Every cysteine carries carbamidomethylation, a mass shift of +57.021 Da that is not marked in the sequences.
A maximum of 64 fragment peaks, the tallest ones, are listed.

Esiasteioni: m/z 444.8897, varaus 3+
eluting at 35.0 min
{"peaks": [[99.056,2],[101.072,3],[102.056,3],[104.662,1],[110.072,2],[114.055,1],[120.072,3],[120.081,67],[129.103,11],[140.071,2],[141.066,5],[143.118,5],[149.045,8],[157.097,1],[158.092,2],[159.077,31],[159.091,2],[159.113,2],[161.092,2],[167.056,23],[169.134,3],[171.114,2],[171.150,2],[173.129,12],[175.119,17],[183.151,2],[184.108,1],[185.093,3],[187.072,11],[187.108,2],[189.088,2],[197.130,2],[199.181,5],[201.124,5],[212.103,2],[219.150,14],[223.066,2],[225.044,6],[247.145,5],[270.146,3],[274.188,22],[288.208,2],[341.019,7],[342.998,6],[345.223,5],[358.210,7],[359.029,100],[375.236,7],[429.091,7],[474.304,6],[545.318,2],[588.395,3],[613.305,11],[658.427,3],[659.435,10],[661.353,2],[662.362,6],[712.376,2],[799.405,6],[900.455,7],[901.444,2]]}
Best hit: DAFVTSVSHDVR [0.99]
Mods: none | Formula: C57H89N17O20 | Calculated mass: 1331.6470 Da | Explained intensity: 36% | Bond coverage: 7 of 11 | From protein: Hydrolase (NS220_18710, A0A147EMF3) | Position in protein: 214-225 | Observed mass: 1331.647 Da | Order not fixed by the main ion series: D1-A2, F3-V4, S8-D10
Peak assignments: imm(H) = 110.072, imm(F) = 120.081, y1-NH3 = 158.092, a2 = 159.077, y1 = 175.119, b2 = 187.072, y2 = 274.188, y5 = 613.305, y6 = 712.376, y7 = 799.405, y8 = 900.455

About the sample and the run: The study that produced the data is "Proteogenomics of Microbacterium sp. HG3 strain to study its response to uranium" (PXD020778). Organism(s): Microbacterium sp. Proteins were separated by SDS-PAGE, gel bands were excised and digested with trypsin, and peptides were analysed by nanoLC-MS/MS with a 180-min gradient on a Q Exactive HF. Sample conditions: strain: HG3. The digestion used trypsin. Spectra were acquired on Q Exactive HF.